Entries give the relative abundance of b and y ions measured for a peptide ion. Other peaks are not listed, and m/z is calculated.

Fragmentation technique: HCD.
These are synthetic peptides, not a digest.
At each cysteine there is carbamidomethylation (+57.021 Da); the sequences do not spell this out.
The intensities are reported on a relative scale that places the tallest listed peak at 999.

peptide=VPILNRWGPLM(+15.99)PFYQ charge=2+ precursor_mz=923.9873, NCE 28
147.076 273 y1
197.128 253 b2
310.140 740 y2
310.213 130 b3
423.297 73 b4
457.208 67 y3
468.774 14 b8^2
517.301 14 b9^2
537.340 32 b5
554.261 999 y4
573.843 95 b10^2
647.360 399 b11^2
693.441 240 b6
695.887 23 b12^2
701.296 81 y5
769.421 141 b13^2
850.953 28 b14^2
874.453 35 y14^2
879.520 171 b7
911.433 85 y7
936.541 311 b8
968.455 56 y8
1033.594 27 b9
1146.678 236 b10
1154.534 33 y9
1293.714 827 b11
1310.635 39 y10
1424.678 85 y11
1537.835 145 b13
1650.846 28 y13
1700.898 16 b14

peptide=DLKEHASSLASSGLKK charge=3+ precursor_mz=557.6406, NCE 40
147.113 999 y1
229.118 348 b2
266.676 55 y5^2
275.208 735 y2
310.192 93 y6^2
312.161 675 b5^2
345.711 72 y7^2
347.680 278 b6^2
388.292 117 y3
391.196 322 b7^2
434.712 173 b8^2
445.313 287 y4
486.256 152 b4
532.345 357 y5
593.333 113 y12^2
619.377 867 y6
623.315 340 b5
690.414 899 y7
694.352 126 b6
721.902 111 y14^2
781.384 117 b7
803.499 215 y8
868.416 149 b8
890.531 194 y9
977.563 160 y10
981.500 62 b9
1048.600 82 y11

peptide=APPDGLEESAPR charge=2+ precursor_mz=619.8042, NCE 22
169.097 419 b2
266.150 25 b3
272.172 57 y2
343.209 32 y3
381.177 56 b4
430.241 44 y4
438.198 8 b5
535.759 415 y10^2
551.282 62 b6
559.283 45 y5
584.286 856 y11^2
680.325 32 b7
688.326 79 y6
801.410 14 y7
809.368 40 b8
858.432 102 y8
896.400 9 b9
967.437 34 b10
973.458 37 y9
1070.511 999 y10